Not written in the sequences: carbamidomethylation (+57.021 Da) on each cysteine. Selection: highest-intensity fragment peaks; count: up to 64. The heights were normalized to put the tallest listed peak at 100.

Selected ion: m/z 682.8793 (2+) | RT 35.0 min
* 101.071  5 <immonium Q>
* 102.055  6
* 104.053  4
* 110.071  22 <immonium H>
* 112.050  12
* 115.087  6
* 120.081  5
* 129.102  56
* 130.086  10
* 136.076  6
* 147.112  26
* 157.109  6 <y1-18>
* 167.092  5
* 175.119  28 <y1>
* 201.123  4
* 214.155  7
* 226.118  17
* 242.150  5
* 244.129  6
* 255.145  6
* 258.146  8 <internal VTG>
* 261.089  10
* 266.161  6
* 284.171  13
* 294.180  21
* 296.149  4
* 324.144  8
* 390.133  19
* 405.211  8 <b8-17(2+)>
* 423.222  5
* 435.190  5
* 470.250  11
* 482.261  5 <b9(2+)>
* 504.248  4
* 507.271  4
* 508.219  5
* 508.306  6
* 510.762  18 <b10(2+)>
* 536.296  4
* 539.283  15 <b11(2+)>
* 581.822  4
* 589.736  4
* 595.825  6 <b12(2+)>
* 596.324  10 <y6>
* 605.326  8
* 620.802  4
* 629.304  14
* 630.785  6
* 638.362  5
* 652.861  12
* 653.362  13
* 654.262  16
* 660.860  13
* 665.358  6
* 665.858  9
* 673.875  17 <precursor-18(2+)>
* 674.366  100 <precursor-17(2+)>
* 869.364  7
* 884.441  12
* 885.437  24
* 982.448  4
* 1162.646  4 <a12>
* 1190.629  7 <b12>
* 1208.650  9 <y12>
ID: RGVQQVTGHGGLR, 0.99
Modifications: none; Molecular formula: C56H97N23O17; Precursor mass error: +0.6 ppm; Share of listed intensity explained: 37%; Bonds covered: 6 of 12; Organism: Mus musculus

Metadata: The sample originates from Mus musculus. The sample: genotype: wild type. Proteins were proteolysed with trypsin. Acquisition details: instrument Q Exactive Plus, fragmentation HCD.